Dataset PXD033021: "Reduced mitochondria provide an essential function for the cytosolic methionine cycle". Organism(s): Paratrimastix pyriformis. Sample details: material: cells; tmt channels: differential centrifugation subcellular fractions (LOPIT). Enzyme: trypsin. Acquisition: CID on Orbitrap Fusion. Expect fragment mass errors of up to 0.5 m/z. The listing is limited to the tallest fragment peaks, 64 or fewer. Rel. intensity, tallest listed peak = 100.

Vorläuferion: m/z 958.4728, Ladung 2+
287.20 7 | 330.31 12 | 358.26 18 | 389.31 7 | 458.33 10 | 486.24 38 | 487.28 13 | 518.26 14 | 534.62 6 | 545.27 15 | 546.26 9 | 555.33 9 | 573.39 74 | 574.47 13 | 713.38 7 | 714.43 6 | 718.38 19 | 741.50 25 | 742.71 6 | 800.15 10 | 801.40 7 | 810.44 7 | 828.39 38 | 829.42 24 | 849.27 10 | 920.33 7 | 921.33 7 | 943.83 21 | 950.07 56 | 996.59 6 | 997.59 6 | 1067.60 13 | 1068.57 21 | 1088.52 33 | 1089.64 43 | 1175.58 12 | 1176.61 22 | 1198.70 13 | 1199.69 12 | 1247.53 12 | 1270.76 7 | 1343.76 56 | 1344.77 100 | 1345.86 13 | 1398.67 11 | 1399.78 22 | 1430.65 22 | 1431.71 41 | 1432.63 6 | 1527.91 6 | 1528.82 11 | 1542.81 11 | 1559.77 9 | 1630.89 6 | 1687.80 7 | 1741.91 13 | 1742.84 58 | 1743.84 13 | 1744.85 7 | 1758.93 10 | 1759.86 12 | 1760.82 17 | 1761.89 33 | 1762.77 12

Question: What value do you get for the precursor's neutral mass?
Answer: By the relation M = (m/z − 1.00728) × 2, M is 1914.931 Da.

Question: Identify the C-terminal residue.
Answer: It is arginine (R).

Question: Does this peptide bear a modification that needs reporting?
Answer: Yes, modified as follows: a TMT 6/10/11-plex tag on the N-terminus.

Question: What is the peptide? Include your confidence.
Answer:
1. [TMT6plex]-GAQSPASPAAMAEEVDR, 99%

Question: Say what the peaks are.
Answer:
- b1, 287.20
- a2, 330.31
- b2, 358.26
- y3, 389.31
- a3, 458.33
- b3, 486.24
- b3 isotope, 487.28
- y4, 518.26
- b4-H2O, 555.33
- b4, 573.39
- b4 isotope, 574.47
- a6, 713.38
- y6, 718.38
- b6, 741.50
- b7-H2O, 810.44
- b7, 828.39
- b7 isotope, 829.42
- y7, 849.27
- y8, 920.33
- b9, 996.59
- b10, 1067.60
- y10, 1088.52
- y11, 1175.58
- b11, 1198.70
- y13, 1343.76
- b13, 1398.67
- y14, 1430.65
- b14, 1527.91
- b16, 1741.91

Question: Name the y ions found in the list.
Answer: y3, y4, y6, y7, y8, y10, y11, y13 and y14.

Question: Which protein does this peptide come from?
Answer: Actin-binding protein F (PAPYR_115, A0ABQ8UXR4), residues 2175 to 2191.

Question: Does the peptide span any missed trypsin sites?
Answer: No missed cleavages.